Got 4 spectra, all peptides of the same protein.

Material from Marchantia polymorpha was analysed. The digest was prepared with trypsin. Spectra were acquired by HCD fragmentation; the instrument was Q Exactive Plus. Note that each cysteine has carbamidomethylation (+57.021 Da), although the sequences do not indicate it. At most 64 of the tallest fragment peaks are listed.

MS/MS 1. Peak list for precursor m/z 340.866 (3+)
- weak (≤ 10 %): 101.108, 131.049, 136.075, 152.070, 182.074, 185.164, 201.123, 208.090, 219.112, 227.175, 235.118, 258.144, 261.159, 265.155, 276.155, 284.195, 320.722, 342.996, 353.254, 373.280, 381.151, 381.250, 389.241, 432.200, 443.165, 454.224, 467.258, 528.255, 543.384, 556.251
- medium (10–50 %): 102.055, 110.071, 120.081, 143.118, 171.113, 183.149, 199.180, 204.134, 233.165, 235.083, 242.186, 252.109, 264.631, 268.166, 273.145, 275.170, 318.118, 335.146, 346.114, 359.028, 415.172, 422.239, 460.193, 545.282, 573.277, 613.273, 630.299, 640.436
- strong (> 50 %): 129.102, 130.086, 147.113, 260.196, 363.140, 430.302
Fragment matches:
mz,ion
147.113,y_1 +K
260.196,y_2 +L
373.280,y_3 +I
430.302,y_4 +G
543.384,y_5 +L
640.436,y_6 +P
320.722,y_6(2+)
381.151,b_3 +ENH
129.102,y_1-18
130.086,y_1-17
242.186,y_2-18
363.140,b_3-18
182.074,b_3-18(2+)
460.193,b_4-18
573.277,b_5-18
630.299,b_6-18
102.055,a_1
143.118,internal LG-28
171.113,internal LG
199.180,internal IL-28
227.175,internal IL
235.118,internal HP
252.109,internal NH
268.166,internal PLG
284.195,internal LGI
381.250,internal PLGI
101.108,Imm-K
110.071,Imm-H
Best candidate: ENHPLGILK
P(correct): 99%
Lower-ranked matches: nothing close

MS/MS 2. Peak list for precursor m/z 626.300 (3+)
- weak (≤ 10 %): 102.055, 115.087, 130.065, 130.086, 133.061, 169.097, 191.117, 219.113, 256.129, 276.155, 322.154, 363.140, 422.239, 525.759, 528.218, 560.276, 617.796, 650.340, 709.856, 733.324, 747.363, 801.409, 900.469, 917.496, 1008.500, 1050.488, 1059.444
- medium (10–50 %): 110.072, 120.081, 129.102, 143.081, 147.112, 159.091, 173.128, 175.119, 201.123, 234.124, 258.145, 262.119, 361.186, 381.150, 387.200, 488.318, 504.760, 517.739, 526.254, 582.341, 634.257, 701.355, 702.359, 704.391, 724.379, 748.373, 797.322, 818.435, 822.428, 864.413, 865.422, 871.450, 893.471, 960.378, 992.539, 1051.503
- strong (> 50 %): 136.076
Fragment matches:
mz,ion
175.119,y_1 +R
488.318,y_4 +TVL
704.391,y_6 +SE
818.435,y_7 +N
917.496,y_8 +V
634.257,b_5
797.322,b_6 +Y
960.378,b_7 +Y
1059.444,b_8 +V
801.409,y_7-17
900.469,y_8-17
733.324,b_6-64
102.055,Imm-E
136.076,Imm-Y
Best candidate: RM(ox)NDTYYVNSETVLR
P(correct): 99%
Lower-ranked matches: nothing close

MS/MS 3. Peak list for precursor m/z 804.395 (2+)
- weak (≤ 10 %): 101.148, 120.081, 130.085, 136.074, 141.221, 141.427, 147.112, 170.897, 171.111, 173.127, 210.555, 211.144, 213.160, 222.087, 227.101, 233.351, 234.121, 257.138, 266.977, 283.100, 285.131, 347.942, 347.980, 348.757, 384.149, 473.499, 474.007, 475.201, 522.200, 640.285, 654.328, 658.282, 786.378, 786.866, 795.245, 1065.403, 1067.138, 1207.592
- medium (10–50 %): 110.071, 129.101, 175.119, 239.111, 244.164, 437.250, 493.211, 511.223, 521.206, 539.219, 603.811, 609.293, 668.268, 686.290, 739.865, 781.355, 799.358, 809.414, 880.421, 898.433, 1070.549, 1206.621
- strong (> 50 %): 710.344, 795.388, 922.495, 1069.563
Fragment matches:
mz,ion
175.119,y_1 +R
437.250,y_3 +VY
609.293,y_5 +GD
710.344,y_6 +T
809.414,y_7 +V
922.495,y_8 +L
1069.563,y_9 +F
1206.621,y_10 +H
603.811,y_10(2+)
654.328,y_11(2+) +T
739.865,y_13(2+) +GN
539.219,b_5
686.290,b_6 +F
799.358,b_7 +L
898.433,b_8 +V
283.100,b_3-18
384.149,b_4-18
521.206,b_5-18
522.200,b_5-17
668.268,b_6-18
781.355,b_7-18
880.421,b_8-18
511.223,a_5
795.388,precursor-18(2+)
213.160,internal LV
239.111,internal TH
257.138,internal HF-28
285.131,internal HF
110.071,Imm-H
120.081,Imm-F
136.074,Imm-Y
Best candidate: EGNTHFLVTGDVYR
P(correct): 99%
Lower-ranked matches: nothing close

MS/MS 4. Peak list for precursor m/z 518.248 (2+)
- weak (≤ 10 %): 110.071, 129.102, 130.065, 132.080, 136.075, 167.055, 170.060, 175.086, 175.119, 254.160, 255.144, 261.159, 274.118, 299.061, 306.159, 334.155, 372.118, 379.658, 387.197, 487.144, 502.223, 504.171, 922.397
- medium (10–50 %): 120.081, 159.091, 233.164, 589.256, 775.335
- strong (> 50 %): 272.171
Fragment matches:
mz,ion
175.119,y_1 +R
272.171,y_2 +P
387.197,y_3 +D
502.223,y_4 +D
589.256,y_5 +S
775.335,y_6 +W
922.397,y_7 +F
261.159,b_2 +LF
254.160,y_2-18
255.144,y_2-17
379.658,y_6-17(2+)
233.164,a_2
274.118,internal WS
306.159,internal FW-28
334.155,internal FW
504.171,internal WSDD
120.081,Imm-F
159.091,Imm-W
Best candidate: LFWSDDPR
P(correct): 99%
Lower-ranked matches: nothing close

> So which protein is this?
phenylalanine--tRNA ligase (AXG93_4102s1080, A0A176VW54).

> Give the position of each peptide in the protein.
ENHPLGILK (123-131), RMNDTYYVNSETVLR (175-189), EGNTHFLVTGDVYR (202-215), LFWSDDPR (343-350).

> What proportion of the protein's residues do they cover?
They account for 46 of the protein's 504 residues (9%).